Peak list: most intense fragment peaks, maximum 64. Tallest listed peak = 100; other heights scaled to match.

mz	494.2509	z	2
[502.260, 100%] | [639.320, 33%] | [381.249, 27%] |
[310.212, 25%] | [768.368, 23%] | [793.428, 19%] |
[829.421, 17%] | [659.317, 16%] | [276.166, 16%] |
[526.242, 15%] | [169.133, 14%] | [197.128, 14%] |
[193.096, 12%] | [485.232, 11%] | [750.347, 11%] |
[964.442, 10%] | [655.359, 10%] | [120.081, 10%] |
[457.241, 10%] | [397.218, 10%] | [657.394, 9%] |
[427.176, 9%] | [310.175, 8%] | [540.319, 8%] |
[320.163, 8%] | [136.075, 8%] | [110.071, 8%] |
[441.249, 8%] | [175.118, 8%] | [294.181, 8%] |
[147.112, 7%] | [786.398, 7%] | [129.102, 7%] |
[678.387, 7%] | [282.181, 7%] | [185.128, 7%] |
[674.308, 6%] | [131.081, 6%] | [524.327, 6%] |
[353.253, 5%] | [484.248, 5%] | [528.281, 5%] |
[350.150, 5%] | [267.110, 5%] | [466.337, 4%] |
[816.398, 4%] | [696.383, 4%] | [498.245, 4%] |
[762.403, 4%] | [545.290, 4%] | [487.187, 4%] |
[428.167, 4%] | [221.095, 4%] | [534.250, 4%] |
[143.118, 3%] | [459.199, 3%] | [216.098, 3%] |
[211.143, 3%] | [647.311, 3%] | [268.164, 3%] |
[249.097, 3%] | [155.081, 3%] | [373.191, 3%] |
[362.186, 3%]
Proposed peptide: SAGIMAFYK [probable]
Modified residues: none; Precursor error: -2.3 ppm; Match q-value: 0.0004; Observed mass: 986.487 Da
Peak annotations:
[502.260, 100%] (?) | [639.320, 33%] (?) | [381.249, 27%] (?) |
[310.212, 25%] (?) | [768.368, 23%] (?) | [793.428, 19%] (?) |
[829.421, 17%] (y7) | [659.317, 16%] (y5) | [276.166, 16%] (?) |
[526.242, 15%] (?) | [169.133, 14%] (?) | [197.128, 14%] (?) |
[193.096, 12%] (?) | [485.232, 11%] (?) | [750.347, 11%] (?) |
[964.442, 10%] (?) | [655.359, 10%] (?) | [120.081, 10%] (immonium F) |
[457.241, 10%] (y3) | [397.218, 10%] (?) | [657.394, 9%] (?) |
[427.176, 9%] (?) | [310.175, 8%] (y2) | [540.319, 8%] (?) |
[320.163, 8%] (?) | [136.075, 8%] (immonium Y) | [110.071, 8%] (?) |
[441.249, 8%] (?) | [175.118, 8%] (?) | [294.181, 8%] (?) |
[147.112, 7%] (y1) | [786.398, 7%] (?) | [129.102, 7%] (y1-H2O) |
[678.387, 7%] (?) | [282.181, 7%] (?) | [185.128, 7%] (?) |
[674.308, 6%] (?) | [131.081, 6%] (a2) | [524.327, 6%] (?) |
[353.253, 5%] (?) | [484.248, 5%] (?) | [528.281, 5%] (y4) |
[350.150, 5%] (?) | [267.110, 5%] (?) | [466.337, 4%] (?) |
[816.398, 4%] (?) | [696.383, 4%] (?) | [498.245, 4%] (?) |
[762.403, 4%] (?) | [545.290, 4%] (?) | [487.187, 4%] (?) |
[428.167, 4%] (?) | [221.095, 4%] (?) | [534.250, 4%] (?) |
[143.118, 3%] (?) | [459.199, 3%] (?) | [216.098, 3%] (b3) |
[211.143, 3%] (?) | [647.311, 3%] (?) | [268.164, 3%] (?) |
[249.097, 3%] (?) | [155.081, 3%] (?) | [373.191, 3%] (?) |
[362.186, 3%] (?)

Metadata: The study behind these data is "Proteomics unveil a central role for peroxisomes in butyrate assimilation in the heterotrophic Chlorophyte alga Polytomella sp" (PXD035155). Sample: Polytomella sp. SAG 198.80. The sample: strain: SAG 198.80; material: cells; medium: HBP medium with butyrate (1 gC/L); time: exponential growth phase. Digestion protease: trypsin. The spectra were recorded on Q Exactive HF.